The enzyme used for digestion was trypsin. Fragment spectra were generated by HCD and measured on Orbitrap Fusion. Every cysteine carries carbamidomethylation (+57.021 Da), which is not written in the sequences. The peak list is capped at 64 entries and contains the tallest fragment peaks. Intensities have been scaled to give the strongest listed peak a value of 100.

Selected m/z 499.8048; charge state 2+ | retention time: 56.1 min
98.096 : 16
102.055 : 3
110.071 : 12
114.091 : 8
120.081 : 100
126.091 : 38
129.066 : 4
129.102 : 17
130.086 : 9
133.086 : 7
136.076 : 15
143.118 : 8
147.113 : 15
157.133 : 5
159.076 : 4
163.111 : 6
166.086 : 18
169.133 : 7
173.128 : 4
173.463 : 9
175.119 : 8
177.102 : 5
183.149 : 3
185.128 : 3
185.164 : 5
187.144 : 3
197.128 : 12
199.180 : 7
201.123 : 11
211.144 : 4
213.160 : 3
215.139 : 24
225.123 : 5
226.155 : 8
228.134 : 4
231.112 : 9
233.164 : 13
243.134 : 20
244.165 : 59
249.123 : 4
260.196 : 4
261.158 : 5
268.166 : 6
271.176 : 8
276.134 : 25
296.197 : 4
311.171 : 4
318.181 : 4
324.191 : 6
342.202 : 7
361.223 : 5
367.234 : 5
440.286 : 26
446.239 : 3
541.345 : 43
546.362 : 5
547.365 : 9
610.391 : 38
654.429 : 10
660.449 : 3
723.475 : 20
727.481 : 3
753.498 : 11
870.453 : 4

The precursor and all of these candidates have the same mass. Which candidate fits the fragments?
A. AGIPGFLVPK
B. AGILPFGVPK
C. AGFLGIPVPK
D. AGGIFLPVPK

The answer is C. Looking at matched b and y ions, we get 3 for A, 3 for B, 8 for C and 5 for D.

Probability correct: 99%
Fragment ions: imm. F = 120.081 | b2 = 129.066 | y1-H2O = 129.102 | y1-NH3 = 130.086 | y1 = 147.113 | y2-H2O = 226.155 | y2 = 244.165 | int(GIP) = 268.166 | b3 = 276.134 | int(GFL) = 318.181 | int(GIPV) = 367.234 | y4 = 440.286 | b5 = 446.239 | y6 = 610.391 | y7 = 723.475
Apparently also in the isolation window: ELVLPLVGR, charge 2, m/z 498.32; its peaks: y1 = 175.119 | b2 = 243.134 | b3 = 342.202 | y5 = 541.345 | y6 = 654.429 | y7 = 753.498